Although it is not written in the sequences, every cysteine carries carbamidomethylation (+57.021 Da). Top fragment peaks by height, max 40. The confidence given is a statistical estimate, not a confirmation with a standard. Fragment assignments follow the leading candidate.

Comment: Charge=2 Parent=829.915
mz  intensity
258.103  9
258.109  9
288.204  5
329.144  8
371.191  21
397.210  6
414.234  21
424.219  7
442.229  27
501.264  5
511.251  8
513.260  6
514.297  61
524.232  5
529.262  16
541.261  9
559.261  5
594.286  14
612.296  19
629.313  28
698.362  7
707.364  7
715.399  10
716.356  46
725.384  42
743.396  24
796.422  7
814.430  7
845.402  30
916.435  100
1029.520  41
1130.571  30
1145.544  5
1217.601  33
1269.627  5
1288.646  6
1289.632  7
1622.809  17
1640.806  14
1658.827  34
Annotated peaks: 916.435 is y8, 514.297 is y4, 716.356 is y6, 725.384 is b8-H2O, 1029.520 is y9, 1658.827 is parent, 1217.601 is y11, 845.402 is y7, 1130.571 is y10, 442.229 is b5, 743.396 is b8, 414.234 is a5, 371.191 is b4, 612.296 is b7-H2O, 529.262 is b6, 715.399 is a8, 258.109 is b3, 511.251 is b6-H2O, 814.430 is b9, 424.219 is b5-H2O, 796.422 is b9-H2O, 1288.646 is y12, 1145.544 is b12, 288.204 is y2, 501.264 is a6
First choice: AGELASTIAESDPELR
Estimated confidence: secure
PTMs: none | Elemental formula: C69H115N19O28 | Matched intensity: 81% | Taxon: Caulobacter vibrioides | Neutral mass: 1657.815 Da | Residues whose order the peaks leave open: A1-E3, S11-D12, P13-E14, L15-R16

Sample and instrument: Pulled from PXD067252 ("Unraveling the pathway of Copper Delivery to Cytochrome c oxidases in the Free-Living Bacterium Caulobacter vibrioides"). The sample originates from Caulobacter vibrioides NA1000. Conditions of this sample: strain: NA1000; material: whole cells. The sample was digested using trypsin. MS/MS acquired on timsTOF Pro.